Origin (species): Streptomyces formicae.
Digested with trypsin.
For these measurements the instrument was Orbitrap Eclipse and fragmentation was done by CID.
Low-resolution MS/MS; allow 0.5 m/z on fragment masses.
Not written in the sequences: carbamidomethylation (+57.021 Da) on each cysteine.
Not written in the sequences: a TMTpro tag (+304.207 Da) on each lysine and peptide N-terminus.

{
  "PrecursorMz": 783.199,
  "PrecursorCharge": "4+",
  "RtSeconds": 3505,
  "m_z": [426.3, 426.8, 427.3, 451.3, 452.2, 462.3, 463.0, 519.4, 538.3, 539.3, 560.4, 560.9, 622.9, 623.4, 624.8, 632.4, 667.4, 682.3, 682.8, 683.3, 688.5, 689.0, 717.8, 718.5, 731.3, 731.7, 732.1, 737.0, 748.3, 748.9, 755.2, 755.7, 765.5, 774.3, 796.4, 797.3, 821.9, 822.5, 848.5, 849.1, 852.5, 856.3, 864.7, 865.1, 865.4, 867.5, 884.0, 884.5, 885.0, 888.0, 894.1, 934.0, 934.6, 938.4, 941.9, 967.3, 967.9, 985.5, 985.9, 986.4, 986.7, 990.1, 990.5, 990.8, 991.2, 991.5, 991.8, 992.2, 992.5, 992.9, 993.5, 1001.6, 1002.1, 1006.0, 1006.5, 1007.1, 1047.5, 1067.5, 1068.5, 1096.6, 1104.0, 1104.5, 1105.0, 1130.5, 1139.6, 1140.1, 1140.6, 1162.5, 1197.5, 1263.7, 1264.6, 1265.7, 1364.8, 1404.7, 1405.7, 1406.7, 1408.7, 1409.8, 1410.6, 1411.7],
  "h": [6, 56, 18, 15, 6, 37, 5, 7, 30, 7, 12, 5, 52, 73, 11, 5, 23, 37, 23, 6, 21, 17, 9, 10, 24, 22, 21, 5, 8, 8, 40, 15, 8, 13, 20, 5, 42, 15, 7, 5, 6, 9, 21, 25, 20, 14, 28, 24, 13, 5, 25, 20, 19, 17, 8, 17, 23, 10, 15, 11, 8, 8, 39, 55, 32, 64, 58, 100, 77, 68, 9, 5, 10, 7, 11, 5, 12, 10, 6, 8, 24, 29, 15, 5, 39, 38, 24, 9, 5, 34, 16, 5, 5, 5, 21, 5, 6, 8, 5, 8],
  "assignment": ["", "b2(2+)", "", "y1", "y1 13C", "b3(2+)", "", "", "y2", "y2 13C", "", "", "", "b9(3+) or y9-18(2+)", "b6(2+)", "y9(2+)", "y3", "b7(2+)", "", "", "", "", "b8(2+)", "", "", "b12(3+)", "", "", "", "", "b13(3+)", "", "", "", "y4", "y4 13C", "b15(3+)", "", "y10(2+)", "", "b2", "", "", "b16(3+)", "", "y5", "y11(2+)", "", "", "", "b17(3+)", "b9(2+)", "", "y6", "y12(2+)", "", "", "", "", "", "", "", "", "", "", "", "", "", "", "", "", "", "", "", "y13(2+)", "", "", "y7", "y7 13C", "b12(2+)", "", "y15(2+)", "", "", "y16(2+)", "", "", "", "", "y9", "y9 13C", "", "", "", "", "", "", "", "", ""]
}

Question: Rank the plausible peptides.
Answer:
#1 KDAPVEDAKPVEAAEESK, 99%